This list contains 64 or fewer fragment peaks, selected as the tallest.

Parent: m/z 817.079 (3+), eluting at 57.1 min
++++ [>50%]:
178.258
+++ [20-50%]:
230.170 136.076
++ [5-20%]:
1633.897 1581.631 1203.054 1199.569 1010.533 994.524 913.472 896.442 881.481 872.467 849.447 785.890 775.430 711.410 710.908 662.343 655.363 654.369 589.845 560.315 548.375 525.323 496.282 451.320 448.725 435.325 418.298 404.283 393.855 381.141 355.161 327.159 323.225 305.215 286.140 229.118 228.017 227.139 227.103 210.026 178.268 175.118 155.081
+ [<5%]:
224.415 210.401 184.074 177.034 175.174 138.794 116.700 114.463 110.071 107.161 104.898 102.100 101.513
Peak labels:
y1 +R: 175.118
y6: 560.315
y8^2 +GK[TMTpro]: 525.323
y9^2 +E: 589.845
y10^2 +E: 654.369
y11^2 +L: 710.908
y12^2 +E: 775.430
b2 +[Acetyl]-AL: 227.139
tag ion: 305.215
y11^2 iso1: 711.410
Rank 1: [Acetyl]-ALDGPEQM[Oxidation]ELEEGK[TMTpro]AGSGLR
Certainty: 90%
PTMs: acetylation on the N-terminus, oxidation on M8 and a TMTpro tag on K14
Elemental formula: C96[13C]7H170N26[15N]2O38S
Monoisotopic mass: 2448.2127 Da
Share of listed intensity explained: 19%
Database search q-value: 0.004
Protein: 26S proteasome regulatory subunit 8 (Psmc5, P62196)
Protein positions: 2-21
Protein's organism: Mus musculus

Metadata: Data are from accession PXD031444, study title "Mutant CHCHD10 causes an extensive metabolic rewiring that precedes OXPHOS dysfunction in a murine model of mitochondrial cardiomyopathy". The specimen is from Mus musculus. Sample conditions: material: heart. The proteins were cleaved with trypsin. Instrument: Orbitrap Fusion Lumos, HCD.